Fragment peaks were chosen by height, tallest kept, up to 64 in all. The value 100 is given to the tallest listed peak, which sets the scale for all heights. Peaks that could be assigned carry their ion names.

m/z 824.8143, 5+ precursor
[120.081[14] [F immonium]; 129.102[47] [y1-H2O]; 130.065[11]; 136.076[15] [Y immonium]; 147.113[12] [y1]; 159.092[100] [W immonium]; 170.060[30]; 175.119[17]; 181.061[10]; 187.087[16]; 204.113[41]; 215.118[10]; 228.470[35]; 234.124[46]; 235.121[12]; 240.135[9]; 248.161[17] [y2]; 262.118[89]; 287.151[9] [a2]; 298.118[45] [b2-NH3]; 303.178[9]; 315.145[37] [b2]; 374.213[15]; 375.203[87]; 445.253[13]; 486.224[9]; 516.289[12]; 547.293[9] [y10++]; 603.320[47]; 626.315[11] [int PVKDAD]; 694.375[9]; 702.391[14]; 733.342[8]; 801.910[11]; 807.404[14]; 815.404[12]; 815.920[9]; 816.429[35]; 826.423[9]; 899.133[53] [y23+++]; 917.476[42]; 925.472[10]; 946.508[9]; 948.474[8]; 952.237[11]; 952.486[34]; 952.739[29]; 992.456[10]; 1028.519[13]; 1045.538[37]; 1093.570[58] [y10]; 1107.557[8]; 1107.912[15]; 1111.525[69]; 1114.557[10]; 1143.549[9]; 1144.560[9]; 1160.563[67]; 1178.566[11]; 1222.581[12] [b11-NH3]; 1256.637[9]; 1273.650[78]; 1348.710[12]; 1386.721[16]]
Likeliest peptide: WQPTASEPVKDADPHFHHFLLSQTEKPAVCYQAITK - weak
Measured neutral mass: 4119.035 Da
Further peaks fit a co-eluting peptide: NFILDQTNVSAAAQR, 2+, precursor 824.43. Ions: y1 175.12, b2 262.12, y2 303.18, y3 374.21, b3 375.20, y4 445.25, y5 516.29, y6 603.32, y7 702.39, y8 816.43, y9 917.48, b9 1045.54, y11 1160.56, y12 1273.65

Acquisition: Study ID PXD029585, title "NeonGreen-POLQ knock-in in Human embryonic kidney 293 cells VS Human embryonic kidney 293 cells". The sample derives from Homo sapiens. Conditions of this sample: strain: HEK-293T; material: nuclear extract; extract: mNeonGreen-Trap immunoprecipitation. The protein sample was treated with trypsin for digestion. Instrument used: Orbitrap Exploris 480. Fragmentation used: HCD.